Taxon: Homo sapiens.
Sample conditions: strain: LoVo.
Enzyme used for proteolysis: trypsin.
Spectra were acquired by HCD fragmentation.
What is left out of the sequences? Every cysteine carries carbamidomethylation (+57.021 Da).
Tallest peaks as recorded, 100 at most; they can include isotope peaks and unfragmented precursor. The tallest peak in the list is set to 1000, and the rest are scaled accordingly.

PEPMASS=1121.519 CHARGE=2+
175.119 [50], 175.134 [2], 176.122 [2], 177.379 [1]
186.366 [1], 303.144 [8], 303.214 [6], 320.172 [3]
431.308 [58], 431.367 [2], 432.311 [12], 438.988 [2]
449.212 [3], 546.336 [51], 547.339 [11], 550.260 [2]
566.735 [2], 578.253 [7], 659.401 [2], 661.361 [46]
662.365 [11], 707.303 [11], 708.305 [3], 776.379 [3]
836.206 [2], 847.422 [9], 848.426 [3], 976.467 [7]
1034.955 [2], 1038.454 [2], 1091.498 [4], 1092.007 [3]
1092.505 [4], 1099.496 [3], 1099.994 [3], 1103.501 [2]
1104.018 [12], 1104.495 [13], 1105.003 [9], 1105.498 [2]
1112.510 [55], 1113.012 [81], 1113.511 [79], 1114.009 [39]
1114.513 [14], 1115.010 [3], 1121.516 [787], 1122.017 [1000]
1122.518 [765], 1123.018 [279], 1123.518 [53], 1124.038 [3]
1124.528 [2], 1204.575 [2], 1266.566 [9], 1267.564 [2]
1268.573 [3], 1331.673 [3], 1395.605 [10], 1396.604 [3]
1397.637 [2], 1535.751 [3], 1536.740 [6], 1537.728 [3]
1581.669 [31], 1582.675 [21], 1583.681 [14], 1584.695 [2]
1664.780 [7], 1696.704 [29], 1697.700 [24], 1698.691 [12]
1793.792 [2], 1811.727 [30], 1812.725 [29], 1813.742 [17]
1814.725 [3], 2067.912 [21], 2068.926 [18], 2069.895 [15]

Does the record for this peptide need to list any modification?
None to report.

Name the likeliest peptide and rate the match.
#1 YREEEMTVVEEADDDKKR (very strong)

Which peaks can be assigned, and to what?
- y1, 175.119
- y1+i, 176.122
- b2-17, 303.144
- y2, 303.214
- b2, 320.172
- y3, 431.308
- y3+i, 432.311
- b3, 449.212
- y4, 546.336
- y4+i, 547.339
- a4, 550.260
- b4, 578.253
- y5, 661.361
- y5+i, 662.365
- b5, 707.303
- b5+i, 708.305
- y6, 776.379
- y7, 847.422
- y7+i, 848.426
- y8, 976.467
- b8, 1038.454
- prec-18^2, 1112.510
- prec-18^2+i, 1113.012
- prec-18^2+2i, 1113.511
- prec-18^2+3i, 1114.009
- prec^2, 1121.516
- prec^2+i, 1122.017
- prec^2+2i, 1122.518
- prec^2+3i, 1123.018
- y10, 1204.575
- b10, 1266.566
- b10+i, 1267.564
- b10+2i, 1268.573
- b11, 1395.605
- b11+i, 1396.604
- y13, 1535.751
- b13, 1581.669
- b13+i, 1582.675
- b13+2i, 1583.681
- b13+3i, 1584.695
- y14, 1664.780
- b14, 1696.704
- b14+i, 1697.700
- b14+2i, 1698.691
- b15, 1811.727
- b15+i, 1812.725
- b15+2i, 1813.742
- b17, 2067.912
- b17+i, 2068.926

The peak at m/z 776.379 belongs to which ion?
m/z 776.379 is y6: the last 6 residues (DDDKKR), charge 1+.

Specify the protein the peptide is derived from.
Beta-catenin-like protein 1 (CTNNBL1, Q8WYA6), residues 41 to 58.

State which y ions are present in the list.
y1, y2, y3, y4, y5, y6, y7, y8, y10, y13 and y14.

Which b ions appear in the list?
b2, b3, b4, b5, b8, b10, b11, b13, b14, b15 and b17.